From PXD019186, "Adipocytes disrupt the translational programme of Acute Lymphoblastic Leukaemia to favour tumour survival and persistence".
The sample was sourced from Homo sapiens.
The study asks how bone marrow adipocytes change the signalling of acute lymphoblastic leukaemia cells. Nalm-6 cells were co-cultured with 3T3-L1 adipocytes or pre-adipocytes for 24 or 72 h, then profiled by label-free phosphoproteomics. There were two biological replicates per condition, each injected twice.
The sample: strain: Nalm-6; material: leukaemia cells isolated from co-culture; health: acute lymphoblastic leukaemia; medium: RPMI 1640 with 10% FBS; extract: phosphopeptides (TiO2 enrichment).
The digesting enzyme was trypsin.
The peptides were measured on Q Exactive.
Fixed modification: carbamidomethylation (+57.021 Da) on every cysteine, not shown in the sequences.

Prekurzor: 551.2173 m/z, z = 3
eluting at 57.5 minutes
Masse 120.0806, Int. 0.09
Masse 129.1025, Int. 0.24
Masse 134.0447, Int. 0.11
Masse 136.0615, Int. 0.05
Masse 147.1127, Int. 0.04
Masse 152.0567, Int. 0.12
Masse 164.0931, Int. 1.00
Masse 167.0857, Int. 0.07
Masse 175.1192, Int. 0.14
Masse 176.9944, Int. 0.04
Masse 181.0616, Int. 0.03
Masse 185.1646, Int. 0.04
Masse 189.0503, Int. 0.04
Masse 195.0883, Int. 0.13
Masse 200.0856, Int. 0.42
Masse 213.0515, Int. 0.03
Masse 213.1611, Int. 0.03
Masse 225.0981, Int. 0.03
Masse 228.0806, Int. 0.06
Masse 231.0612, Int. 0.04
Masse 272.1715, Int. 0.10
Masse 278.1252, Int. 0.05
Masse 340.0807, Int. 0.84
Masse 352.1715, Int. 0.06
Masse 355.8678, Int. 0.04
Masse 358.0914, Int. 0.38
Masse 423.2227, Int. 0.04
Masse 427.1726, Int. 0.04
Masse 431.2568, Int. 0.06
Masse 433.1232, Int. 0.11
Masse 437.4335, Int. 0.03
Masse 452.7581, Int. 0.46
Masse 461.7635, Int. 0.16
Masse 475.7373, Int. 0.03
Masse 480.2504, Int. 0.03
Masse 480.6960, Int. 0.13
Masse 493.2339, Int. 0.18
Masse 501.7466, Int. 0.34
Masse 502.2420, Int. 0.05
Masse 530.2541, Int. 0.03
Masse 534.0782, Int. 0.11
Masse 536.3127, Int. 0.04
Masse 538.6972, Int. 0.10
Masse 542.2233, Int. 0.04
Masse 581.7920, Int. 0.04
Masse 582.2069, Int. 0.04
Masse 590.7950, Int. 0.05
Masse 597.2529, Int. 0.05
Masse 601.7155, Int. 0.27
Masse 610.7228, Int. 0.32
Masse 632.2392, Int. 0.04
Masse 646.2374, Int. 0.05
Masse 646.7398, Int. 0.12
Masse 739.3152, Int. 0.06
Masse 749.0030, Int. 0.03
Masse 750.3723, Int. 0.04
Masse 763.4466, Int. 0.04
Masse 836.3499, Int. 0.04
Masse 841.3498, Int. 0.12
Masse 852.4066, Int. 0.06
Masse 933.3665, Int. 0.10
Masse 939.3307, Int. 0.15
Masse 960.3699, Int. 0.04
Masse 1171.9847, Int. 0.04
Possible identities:
1) HGS[+79.9663]YEDAVHSGALND (confident)
Formula: C65H95N20O29P
Theoretical neutral mass: 1650.6311 Da
Precursor error: -0.6 ppm
Bond coverage: 7 of 14
Taxon: Homo sapiens
Measured neutral mass: 1650.630 Da
Assignments: [(134.0447, "y1+"), (195.0883, "b2+"), (939.3307, "b8+"), (538.6972, "b9++"), (582.2069, "b10++"), (610.7228, "b11++"), (646.2374, "b12++"), (231.0612, "y2-NH3+"), (427.1726, "b4-H3PO4+"), (841.3498, "b8-H3PO4+"), (601.7155, "b11-H2O++"), (597.2529, "b12-H3PO4++")]